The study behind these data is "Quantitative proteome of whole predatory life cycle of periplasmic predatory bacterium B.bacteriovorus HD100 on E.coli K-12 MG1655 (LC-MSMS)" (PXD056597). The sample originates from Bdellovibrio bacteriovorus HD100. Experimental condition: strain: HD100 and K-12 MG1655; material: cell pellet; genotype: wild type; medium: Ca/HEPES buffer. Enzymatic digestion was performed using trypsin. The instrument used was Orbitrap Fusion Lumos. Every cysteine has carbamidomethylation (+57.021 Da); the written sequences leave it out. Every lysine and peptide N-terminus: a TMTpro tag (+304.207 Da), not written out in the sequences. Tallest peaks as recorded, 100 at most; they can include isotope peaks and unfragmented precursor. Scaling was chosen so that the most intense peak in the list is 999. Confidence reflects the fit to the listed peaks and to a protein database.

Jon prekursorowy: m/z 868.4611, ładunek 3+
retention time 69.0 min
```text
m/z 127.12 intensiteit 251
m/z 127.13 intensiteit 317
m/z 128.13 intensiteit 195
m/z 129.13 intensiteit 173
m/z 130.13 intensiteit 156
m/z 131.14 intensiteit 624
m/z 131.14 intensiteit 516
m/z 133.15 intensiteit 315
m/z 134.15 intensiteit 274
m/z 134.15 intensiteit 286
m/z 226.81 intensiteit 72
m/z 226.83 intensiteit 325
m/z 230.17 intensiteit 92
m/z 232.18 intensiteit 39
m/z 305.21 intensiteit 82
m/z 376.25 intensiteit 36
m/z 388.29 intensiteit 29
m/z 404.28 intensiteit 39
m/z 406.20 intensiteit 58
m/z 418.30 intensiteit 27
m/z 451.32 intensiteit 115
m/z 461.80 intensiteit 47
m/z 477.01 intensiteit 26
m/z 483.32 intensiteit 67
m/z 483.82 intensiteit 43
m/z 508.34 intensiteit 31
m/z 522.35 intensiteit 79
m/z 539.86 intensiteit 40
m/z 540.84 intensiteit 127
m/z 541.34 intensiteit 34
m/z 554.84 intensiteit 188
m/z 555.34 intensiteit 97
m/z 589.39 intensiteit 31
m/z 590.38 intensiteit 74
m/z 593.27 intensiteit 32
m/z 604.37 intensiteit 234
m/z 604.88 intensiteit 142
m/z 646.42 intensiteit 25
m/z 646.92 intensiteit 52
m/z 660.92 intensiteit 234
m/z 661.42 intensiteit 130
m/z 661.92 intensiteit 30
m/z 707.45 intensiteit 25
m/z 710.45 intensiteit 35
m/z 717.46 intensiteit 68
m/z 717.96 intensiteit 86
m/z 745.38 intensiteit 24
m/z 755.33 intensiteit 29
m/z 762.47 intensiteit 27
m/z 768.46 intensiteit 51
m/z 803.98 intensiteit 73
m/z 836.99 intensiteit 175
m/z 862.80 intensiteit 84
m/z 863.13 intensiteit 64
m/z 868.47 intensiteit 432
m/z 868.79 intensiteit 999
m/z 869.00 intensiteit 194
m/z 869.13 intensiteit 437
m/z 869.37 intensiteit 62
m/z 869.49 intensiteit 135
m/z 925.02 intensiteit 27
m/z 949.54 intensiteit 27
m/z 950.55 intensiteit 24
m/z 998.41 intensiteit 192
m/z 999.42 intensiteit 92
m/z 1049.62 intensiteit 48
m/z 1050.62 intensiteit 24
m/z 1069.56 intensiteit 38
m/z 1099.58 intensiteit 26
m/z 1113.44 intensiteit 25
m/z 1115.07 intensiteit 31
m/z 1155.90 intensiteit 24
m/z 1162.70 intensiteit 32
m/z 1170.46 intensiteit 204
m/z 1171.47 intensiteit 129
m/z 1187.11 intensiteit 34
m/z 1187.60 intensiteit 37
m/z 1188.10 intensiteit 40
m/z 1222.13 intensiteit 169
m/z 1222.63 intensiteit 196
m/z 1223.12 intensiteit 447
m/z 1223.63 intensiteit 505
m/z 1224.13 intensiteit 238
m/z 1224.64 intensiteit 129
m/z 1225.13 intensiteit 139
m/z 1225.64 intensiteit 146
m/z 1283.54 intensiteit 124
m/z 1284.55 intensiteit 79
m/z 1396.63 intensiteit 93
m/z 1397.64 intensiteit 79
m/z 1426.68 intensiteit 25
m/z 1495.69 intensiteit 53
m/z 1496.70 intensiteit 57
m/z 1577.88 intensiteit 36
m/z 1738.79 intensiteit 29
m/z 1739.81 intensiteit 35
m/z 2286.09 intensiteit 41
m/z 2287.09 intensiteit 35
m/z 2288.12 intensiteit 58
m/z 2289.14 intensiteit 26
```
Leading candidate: AGKGWVIIGDENYGEGSSR
Confidence in the match: very strong
Formula: C102[13C]14H181N27[15N]4O36; Precursor error: -0.8 ppm; Share of listed intensity explained: 46%; Source protein: Aconitate hydratase A (leuC, Q6MJJ3); Protein positions: 627-645; Protein's organism: Bdellovibrio bacteriovorus
Fragment matches:
406.20: y4
755.33: y7
998.41: y9
1113.44: y10
1170.46: y11
1283.54: y12
1396.63: y13
1495.69: y14
1738.79: y16
376.25: b1
461.80: b4++
554.84: b5++
604.37: b6++
660.92: b7++
717.46: b8++
925.02: b12++
1099.58: b15++
305.21: whole tag
127.12: reporter ion
127.13: reporter ion
128.13: reporter ion
129.13: reporter ion
130.13: reporter ion
131.14: reporter ion
131.14: reporter ion
133.15: reporter ion
134.15: reporter ion
134.15: reporter ion
555.34: b5++ isotope
604.88: b6++ isotope
661.42: b7++ isotope
661.92: b7++ 2nd isotope
717.96: b8++ isotope
999.42: y9 isotope
1171.47: y11 isotope
1284.55: y12 isotope
1397.64: y13 isotope
1496.70: y14 isotope